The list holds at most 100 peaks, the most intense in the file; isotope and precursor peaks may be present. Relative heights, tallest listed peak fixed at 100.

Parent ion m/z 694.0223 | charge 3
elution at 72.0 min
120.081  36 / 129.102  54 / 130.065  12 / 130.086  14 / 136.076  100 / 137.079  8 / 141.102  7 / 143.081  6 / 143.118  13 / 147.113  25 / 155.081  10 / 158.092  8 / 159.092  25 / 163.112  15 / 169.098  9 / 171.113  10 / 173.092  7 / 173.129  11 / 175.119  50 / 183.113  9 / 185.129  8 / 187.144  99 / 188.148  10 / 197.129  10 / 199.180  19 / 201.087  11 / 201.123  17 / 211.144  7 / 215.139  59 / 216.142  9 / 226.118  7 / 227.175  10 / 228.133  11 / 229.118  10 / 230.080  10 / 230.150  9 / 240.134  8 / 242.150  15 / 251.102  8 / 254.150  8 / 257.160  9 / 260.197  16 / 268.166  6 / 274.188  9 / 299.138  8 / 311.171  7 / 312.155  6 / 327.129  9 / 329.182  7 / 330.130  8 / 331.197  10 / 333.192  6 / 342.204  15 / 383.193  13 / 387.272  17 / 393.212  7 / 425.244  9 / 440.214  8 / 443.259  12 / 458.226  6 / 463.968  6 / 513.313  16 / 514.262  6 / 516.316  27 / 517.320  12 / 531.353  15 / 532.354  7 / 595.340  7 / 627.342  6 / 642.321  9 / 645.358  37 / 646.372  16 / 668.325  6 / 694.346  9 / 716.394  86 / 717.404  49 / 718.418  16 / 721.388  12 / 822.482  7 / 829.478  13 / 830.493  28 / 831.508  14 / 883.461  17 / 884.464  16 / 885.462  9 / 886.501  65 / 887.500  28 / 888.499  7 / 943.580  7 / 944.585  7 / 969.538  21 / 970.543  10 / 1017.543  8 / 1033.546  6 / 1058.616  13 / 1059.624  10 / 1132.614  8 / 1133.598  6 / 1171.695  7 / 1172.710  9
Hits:
#1 TKYSLQYYM[Oxidation]GLAEELVR (almost certain, 99%)
Calculated monoisotopic mass: 2079.0347 Da
Mass error: +5.0 ppm
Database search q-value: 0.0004
From protein: Pyruvate carboxylase, mitochondrial (PC, P11498)
Residues: 716-732
Organism: Homo sapiens
Measured neutral mass: 2079.045 Da
Labelled peaks:
175.119 → y1
274.188 → y2
387.272 → y3
516.316 → y4
645.358 → y5
716.394 → y6
829.478 → y7
886.501 → y8
230.150 → b2
393.212 → b3
721.388 → b6
158.092 → y1-17
257.160 → y2-17
627.342 → y5-18
969.538 → y9-64
242.150 → internal GLA
311.171 → internal SLQ-18
329.182 → internal SLQ
330.130 → internal AEE
342.204 → internal ELV
136.076 → imm. Y
137.079 → imm. Y M+1
517.320 → y4 M+1
717.404 → y6 M+1
887.500 → y8 M+1
888.499 → y8 M+2
970.543 → y9-64 M+1

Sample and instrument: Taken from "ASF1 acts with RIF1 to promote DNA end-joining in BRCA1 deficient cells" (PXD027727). This sample is of Homo sapiens origin. Sample conditions: strain: HEK293T; material: cells; genotype: overexpression of SFB-tagged ASF1B; treatment: bait: SFB-ASF1B; extract: tandem affinity purification. The protease here was trypsin. Mass spectrometer Q Exactive HF, fragmentation HCD.